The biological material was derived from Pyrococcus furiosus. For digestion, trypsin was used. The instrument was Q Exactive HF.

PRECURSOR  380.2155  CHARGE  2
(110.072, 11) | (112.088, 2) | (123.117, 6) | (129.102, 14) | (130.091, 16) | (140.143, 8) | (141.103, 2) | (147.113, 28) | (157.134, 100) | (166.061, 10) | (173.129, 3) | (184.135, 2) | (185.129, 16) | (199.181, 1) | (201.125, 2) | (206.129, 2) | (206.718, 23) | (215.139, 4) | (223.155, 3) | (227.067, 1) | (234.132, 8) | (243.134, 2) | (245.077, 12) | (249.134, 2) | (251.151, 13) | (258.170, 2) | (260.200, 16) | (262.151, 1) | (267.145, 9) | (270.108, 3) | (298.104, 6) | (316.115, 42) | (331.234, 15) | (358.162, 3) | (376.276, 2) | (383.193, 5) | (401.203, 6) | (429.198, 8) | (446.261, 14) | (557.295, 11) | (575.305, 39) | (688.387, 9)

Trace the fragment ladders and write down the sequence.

Charge 2+ and m/z 380.2155 put the neutral mass of the precursor at 758.416 Da.

With water plus a proton (19.018) as the starting point, the y ladder from the C-terminus reads:
y1 147.113: +128.095 = K
y2 260.200: +113.087 = L/I
y3 331.234: +71.034 = A
y4 446.261: +115.027 = D
y5 575.305: +129.044 = E
y6 688.387: +113.082 = L/I
From the final y ion to the full peptide (MH+): 71.04 = A

Reading the b ions from the N-terminus, with a proton (1.007) as the start:
b2 185.129: +184.122 = a gap that may be A + L/I (this step gives no order)
b4 429.198: +244.069 = a gap that may be D + E, or M(+15.99) + P (this step gives no order)
Last b -> MH+ - H2O (whole peptide): 312.22 = a mass that would fit R + R

The spectrum is assigned to ALEDAIK, calculated mass 758.417 Da. The steps do not tell L from I, so the letters chosen there are not shown by the ladders.

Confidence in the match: 99%
Peaks accounted for:
147.11 → y1
260.20 → y2
331.23 → y3
446.26 → y4
575.31 → y5
688.39 → y6
185.13 → b2
429.20 → b4
129.10 → y1-18
557.30 → y5-18
157.13 → a2
401.20 → a4
215.14 → internal LE-28
227.07 → internal ED-18
243.13 → internal LE
245.08 → internal ED
298.10 → internal EDA-18
316.12 → internal EDA
358.16 → internal LED